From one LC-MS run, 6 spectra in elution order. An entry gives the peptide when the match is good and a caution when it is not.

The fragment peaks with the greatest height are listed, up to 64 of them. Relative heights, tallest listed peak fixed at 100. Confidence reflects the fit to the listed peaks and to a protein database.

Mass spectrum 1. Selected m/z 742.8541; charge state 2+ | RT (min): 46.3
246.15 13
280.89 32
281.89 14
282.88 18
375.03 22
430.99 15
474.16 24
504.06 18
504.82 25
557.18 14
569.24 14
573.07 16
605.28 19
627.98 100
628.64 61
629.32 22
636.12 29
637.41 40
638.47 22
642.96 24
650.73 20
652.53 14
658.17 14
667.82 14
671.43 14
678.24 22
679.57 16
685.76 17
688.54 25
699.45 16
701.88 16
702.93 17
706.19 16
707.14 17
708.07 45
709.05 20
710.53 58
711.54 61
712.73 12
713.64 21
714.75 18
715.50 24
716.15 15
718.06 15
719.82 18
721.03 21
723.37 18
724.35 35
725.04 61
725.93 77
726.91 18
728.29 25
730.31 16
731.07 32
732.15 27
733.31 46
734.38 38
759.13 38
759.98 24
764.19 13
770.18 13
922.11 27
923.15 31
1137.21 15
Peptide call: EAFSQYGEVVEAR [70%]
Fragment assignments: {"y2 +AR": 246.15, "y3 +E": 375.03, "y4 +V": 474.16, "y5 +V": 573.07, "y7 +GE": 759.13, "y8 +Y": 922.11, "y10 +SQ": 1137.21, "y10(2+)": 569.24, "y12(2+) +AF": 678.24, "b6": 725.93, "b6-H2O": 708.07, "b6 M+1": 726.91, "y7 M+1": 759.98}

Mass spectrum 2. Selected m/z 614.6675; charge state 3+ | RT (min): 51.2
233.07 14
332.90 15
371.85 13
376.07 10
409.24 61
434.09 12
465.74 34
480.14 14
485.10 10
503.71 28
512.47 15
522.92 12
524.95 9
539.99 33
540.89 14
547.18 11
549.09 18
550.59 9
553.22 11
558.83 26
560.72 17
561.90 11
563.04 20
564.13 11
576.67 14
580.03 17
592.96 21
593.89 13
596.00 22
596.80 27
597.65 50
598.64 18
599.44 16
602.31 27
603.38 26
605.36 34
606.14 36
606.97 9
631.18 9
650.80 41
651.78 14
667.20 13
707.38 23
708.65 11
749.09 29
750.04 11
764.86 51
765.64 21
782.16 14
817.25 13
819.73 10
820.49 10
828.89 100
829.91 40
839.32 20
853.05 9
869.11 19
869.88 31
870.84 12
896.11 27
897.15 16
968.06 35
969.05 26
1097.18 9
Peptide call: NAQDIALADLPPTHPIR [98%]
Modified residues: none; Precursor error: +0.6 ppm; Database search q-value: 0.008
Fragment assignments: {"y7(2+)": 409.24, "y8(2+) +L": 465.74, "y10(2+) +AD": 558.83, "y12(2+) +AL": 650.80, "y13(2+) +I": 707.38, "y14(2+) +D": 764.86, "y15(2+) +Q": 828.89}

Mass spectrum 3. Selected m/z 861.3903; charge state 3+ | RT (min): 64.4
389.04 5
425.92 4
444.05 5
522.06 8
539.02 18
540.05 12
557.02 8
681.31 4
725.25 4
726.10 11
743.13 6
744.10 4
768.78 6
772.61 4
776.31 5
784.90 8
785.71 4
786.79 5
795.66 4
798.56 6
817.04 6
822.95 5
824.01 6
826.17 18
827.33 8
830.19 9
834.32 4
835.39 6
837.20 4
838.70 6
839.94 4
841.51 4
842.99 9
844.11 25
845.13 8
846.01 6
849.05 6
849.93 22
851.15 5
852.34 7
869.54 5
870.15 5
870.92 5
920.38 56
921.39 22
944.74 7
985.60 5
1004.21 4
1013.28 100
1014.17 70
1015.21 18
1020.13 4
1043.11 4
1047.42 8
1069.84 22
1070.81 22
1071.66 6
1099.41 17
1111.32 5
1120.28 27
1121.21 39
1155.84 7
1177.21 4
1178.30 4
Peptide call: DNLTLWTSDMQDDGADEIKEASK [90%]
Modified residues: none; Precursor error: +0.0 ppm; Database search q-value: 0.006
Fragment assignments: {"y10": 1047.42, "y17(2+)": 920.38, "y18(2+) +W": 1013.28, "y19(2+) +L": 1069.84, "y20(2+) +T": 1120.28, "b4": 444.05, "b5 +L": 557.02, "b6 +W": 743.13, "b7 +T": 844.11, "b5-H2O": 539.02, "b6-H2O": 725.25, "b6-NH3": 726.10, "y15(2+) or b7-H2O": 826.17, "b7 M+1": 845.13}

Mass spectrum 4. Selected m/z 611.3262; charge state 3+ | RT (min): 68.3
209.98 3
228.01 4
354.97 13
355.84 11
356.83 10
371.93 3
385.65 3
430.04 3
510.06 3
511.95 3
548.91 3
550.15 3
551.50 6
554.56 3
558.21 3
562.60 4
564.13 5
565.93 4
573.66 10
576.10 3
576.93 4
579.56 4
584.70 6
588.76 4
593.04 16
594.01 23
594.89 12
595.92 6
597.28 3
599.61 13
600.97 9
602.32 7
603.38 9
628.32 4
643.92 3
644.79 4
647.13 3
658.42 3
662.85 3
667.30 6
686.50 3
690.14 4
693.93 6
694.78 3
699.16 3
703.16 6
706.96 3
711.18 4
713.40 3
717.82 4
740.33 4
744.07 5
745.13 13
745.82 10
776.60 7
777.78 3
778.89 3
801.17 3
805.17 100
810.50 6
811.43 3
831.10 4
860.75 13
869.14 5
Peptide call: unidentified

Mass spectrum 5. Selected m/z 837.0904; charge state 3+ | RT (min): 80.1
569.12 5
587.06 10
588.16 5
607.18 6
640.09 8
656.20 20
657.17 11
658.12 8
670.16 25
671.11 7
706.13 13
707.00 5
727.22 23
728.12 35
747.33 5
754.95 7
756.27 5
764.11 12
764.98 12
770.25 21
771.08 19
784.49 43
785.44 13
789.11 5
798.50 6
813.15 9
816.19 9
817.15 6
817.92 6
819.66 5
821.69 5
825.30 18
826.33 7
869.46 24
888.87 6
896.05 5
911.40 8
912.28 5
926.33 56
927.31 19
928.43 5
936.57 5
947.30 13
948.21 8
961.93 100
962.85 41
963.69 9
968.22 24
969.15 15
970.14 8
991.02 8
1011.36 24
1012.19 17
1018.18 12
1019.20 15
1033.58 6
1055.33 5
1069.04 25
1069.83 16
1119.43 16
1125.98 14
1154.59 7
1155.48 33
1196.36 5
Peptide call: AEATDVANAVLDGSDAILLGAETHR [90%]
Modified residues: none; Precursor error: +1.5 ppm; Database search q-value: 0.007
Fragment assignments: {"y14(2+)": 728.12, "y15(2+) +L": 784.49, "y17(2+) +AV": 869.46, "y18(2+) +N": 926.33, "y19(2+) +A": 961.93, "y21(2+) +DV": 1069.04, "y22(2+) +T": 1119.43, "y23(2+) +A": 1155.48, "y6 or y13(2+)": 670.16}

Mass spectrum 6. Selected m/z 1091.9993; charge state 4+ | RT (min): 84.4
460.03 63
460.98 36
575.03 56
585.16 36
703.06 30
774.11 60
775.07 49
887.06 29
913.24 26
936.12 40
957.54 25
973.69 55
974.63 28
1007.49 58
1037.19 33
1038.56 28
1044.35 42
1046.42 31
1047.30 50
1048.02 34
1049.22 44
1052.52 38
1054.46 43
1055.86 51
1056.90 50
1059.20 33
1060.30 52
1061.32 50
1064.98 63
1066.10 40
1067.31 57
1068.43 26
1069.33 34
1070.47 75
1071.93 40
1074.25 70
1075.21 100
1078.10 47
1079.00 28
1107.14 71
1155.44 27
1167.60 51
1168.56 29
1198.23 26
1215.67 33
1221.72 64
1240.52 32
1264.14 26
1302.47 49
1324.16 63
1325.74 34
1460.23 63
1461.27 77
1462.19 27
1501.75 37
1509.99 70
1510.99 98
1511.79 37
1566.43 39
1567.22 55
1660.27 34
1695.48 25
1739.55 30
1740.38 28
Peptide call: (ac)-ADTFLFTSESVNEGHPDKLC(cam)DQISDAVLDAC(cam)LAQDPESK [90%]
Modified residues: acetylation on the N-terminus, carbamidomethylation on C20 and carbamidomethylation on C31; Precursor error: -1.3 ppm; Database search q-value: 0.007
Fragment assignments: {"y4": 460.03, "y5 +D": 575.03, "y6 +Q": 703.06, "y7 +A": 774.11, "y8 +L": 887.06, "y9 +C(cam)": 1047.30, "b9": 1054.46, "b11 +SV": 1240.52, "b23(2+)": 1324.16, "b27(2+)": 1509.99, "b28(2+) +L": 1566.43, "b31(2+) +DAC(cam)": 1739.55, "b33(3+) +LA": 1221.72, "b34(3+) +Q": 1264.14}

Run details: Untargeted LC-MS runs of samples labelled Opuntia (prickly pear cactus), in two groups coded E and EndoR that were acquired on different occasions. Protease: trypsin. Precursor fragmentation: CID. The fragment scans are low resolution (about ±0.5 m/z).